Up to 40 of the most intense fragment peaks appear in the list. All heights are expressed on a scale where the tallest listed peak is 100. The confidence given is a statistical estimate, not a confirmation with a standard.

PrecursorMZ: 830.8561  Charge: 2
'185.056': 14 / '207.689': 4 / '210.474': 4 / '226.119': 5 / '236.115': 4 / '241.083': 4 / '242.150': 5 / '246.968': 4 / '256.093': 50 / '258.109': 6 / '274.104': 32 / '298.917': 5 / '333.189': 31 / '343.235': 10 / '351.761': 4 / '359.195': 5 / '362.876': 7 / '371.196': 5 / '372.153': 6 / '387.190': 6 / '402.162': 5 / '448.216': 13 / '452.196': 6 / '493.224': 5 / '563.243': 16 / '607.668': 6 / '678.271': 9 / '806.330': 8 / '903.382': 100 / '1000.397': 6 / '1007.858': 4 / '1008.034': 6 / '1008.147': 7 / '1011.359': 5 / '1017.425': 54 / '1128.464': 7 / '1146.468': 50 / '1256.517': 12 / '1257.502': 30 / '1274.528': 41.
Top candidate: DSAIQENPQDDDGTR
P(correct): 0.99
Mods: none; Elemental formula: C64H101N21O31; Calculated mass: 1659.6972 Da; Precursor mass error: +0.2 ppm; Cleavages seen: 10 of 14; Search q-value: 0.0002; Protein: E3 ubiquitin-protein ligase UBR2 (UBR2, Q07963); Residues: 1292-1306; Precursor neutral mass: 1659.698 Da; Residues the ladder does not order: D1-A3, G13-R15
Fragment annotation:
'185.056': 14 = b2-H2O / '207.689': 4 = ? / '210.474': 4 = ? / '226.119': 5 = int(PQ) / '236.115': 4 = ? / '241.083': 4 = ? / '242.150': 5 = int(IQ) / '246.968': 4 = ? / '256.093': 50 = b3-H2O / '258.109': 6 = int(QE) / '274.104': 32 = b3 / '298.917': 5 = ? / '333.189': 31 = y3 / '343.235': 10 = ? / '351.761': 4 = ? / '359.195': 5 = a4 / '362.876': 7 = ? / '371.196': 5 = int(IQE) / '372.153': 6 = int(QEN) / '387.190': 6 = b4 / '402.162': 5 = ? / '448.216': 13 = y4 / '452.196': 6 = y8^2 / '493.224': 5 = ? / '563.243': 16 = y5 / '607.668': 6 = ? / '678.271': 9 = y6 / '806.330': 8 = y7 / '903.382': 100 = y8 / '1000.397': 6 = y9-NH3 / '1007.858': 4 = ? / '1008.034': 6 = ? / '1008.147': 7 = ? / '1011.359': 5 = ? / '1017.425': 54 = y9 / '1128.464': 7 = y10-H2O / '1146.468': 50 = y10 / '1256.517': 12 = y11-H2O / '1257.502': 30 = y11-NH3 / '1274.528': 41 = y11.

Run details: The sample comes from Saccharomyces cerevisiae. The sample: material: affinity pull-down eluate. The enzyme used for digestion was trypsin. Data acquired on Orbitrap Fusion Lumos. These are deconvoluted peaks, so an ion of higher charge, the precursor included, can appear at its 1+ m/z.